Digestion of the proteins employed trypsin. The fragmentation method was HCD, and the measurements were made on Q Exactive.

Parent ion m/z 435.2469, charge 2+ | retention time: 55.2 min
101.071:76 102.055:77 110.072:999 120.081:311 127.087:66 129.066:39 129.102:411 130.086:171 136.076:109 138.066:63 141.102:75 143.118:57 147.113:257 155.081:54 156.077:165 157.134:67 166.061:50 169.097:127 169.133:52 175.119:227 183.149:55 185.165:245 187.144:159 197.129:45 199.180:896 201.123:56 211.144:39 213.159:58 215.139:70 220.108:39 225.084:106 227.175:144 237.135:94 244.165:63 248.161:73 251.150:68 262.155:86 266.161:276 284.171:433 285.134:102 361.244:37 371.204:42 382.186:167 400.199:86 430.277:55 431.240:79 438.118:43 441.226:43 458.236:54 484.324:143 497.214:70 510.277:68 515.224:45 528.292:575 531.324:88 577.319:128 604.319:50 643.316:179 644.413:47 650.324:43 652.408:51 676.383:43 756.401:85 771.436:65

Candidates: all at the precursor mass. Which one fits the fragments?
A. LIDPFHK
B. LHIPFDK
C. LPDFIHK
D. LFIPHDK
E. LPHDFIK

A fits best.

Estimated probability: 99%
Peak assignments:
110.072	imm(H)
120.081	imm(F)
129.102	y1-H2O
130.086	y1-NH3
147.113	y1
199.180	a2
227.175	b2
266.161	y2-H2O
284.171	y2
285.134	internal-FH
382.186	internal-PFH
431.240	y3
497.214	internal-DPFH
528.292	y4
643.316	y5
756.401	y6